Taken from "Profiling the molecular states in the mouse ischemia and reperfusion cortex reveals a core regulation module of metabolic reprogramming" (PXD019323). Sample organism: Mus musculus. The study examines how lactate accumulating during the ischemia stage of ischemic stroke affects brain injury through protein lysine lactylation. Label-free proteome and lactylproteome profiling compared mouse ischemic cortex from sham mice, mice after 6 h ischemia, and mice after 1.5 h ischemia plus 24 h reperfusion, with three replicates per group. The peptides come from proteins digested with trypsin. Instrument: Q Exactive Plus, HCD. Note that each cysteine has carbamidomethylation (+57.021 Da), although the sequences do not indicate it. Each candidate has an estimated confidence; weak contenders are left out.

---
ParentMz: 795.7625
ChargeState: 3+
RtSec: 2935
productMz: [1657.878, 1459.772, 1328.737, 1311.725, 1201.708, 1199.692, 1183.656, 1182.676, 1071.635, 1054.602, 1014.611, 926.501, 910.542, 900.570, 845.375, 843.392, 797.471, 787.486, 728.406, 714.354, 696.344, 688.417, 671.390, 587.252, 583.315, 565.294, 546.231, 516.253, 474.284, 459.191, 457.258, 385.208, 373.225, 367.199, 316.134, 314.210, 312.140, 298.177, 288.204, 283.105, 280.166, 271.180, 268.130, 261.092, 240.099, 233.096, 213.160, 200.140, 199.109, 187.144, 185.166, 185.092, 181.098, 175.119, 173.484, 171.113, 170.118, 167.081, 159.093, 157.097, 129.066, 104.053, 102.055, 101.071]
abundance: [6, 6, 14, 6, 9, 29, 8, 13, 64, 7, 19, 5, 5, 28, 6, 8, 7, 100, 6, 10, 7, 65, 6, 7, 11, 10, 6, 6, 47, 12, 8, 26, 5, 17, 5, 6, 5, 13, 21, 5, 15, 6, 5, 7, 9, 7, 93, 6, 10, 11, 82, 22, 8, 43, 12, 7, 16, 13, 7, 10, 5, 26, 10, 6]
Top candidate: VLMPSLSPTMEQGNIVK(+86.04)WLR
How sure: 0.90
Lower-ranked matches: nothing close
Elemental formula: C107H177N27O30S2 | Calculated mass: 2384.2596 Da | Cleavages seen: 13 of 19 | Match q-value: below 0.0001 | From protein: Pyruvate dehydrogenase protein X component, mitochondrial (Pdhx, Q8BKZ9) | Protein positions: 59-78 | Species: Mus musculus | Order taken from the database: V1-L2, M3-S7, P8-T9
Ions assigned: immonium Q at 101.071, immonium E at 102.055, immonium M at 104.053, int. PS-CO at 157.097, immonium W at 159.093, int. PS-H2O at 167.081, int. PT-CO at 171.113, y(1) at 175.119, int. PT-H2O at 181.098, int. PS at 185.092, a(2) at 185.166, int. PT at 199.109, b(2) at 213.160, int. TM at 233.096, int. ME at 261.092, y(2)-NH3 at 271.180, int. PSL-H2O at 280.166, y(2) at 288.204, int. PSL at 298.177, int. VK(+86.04) at 314.210, int. MPS at 316.134, int. PSLS at 385.208, y(3)-NH3 at 457.258, int. PTME at 459.191, y(3) at 474.284, int. PSLSPT at 583.315, int. PTMEQ at 587.252, y(4)-NH3 at 671.390, y(4) at 688.417, b(7) at 728.406, y(5) at 787.486, y(6) at 900.570, b(9) at 926.501, y(7) at 1014.611, y(8)-NH3 at 1054.602, y(8) at 1071.635, y(9)-NH3 at 1182.676, y(9) at 1199.692, y(10) at 1328.737, y(11) at 1459.772, y(13) at 1657.878